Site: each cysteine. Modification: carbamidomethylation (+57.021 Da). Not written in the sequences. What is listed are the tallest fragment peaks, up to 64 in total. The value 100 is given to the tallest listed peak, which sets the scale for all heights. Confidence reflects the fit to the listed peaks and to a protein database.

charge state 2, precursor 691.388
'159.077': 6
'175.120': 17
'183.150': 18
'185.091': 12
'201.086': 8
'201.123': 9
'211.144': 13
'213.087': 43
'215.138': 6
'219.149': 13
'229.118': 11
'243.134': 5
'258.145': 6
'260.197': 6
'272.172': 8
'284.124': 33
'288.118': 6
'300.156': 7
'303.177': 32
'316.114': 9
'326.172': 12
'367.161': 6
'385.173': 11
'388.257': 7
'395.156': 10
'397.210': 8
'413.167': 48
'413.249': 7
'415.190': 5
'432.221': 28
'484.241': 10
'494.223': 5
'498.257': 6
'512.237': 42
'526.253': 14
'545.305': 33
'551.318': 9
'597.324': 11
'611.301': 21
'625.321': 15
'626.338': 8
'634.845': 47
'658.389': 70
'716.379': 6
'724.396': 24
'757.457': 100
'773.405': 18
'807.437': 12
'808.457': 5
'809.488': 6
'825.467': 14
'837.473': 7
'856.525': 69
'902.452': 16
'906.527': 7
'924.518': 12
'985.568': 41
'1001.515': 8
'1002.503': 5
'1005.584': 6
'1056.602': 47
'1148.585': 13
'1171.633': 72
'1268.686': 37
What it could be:
1) IPDAEVVLIEQR (99%)
Molecular formula: C61H104N16O20
Calculated mass: 1380.7613 Da
Explained intensity: 79%
Cleavages seen: 11 of 11
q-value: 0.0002
From protein: Flavocytochrome C sulfide dehydrogenase (dhsU, O66598)
Species: Aquifex aeolicus
Neutral mass: 1380.761 Da
Termini: one end was not made by the enzyme
Peak assignments:
* 175.120 = y1
* 183.150 = a2
* 185.091 = PD-CO internal
* 201.086 = AE internal
* 201.123 = EV-CO internal
* 211.144 = b2
* 213.087 = PD internal
* 215.138 = IE-CO internal
* 229.118 = EV internal
* 243.134 = IE internal
* 284.124 = PDA internal
* 300.156 = AEV internal
* 303.177 = y2
* 316.114 = DAE internal
* 326.172 = b3
* 397.210 = b4
* 413.167 = PDAE internal
* 415.190 = y3-NH3
* 432.221 = y3
* 498.257 = a5
* 512.237 = PDAEV internal
* 526.253 = b5
* 545.305 = y4
* 597.324 = a6
* 611.301 = PDAEVV internal
* 625.321 = b6
* 626.338 = y11-NH3++
* 634.845 = y11++
* 658.389 = y5
* 757.457 = y6
* 837.473 = b8
* 856.525 = y7
* 985.568 = y8
* 1056.602 = y9
* 1171.633 = y10
* 1268.686 = y11

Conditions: Sample organism: Aquifex aeolicus. enzyme=trypsin. The mass spectrometer used was Q Exactive, with HCD as the fragmentation method.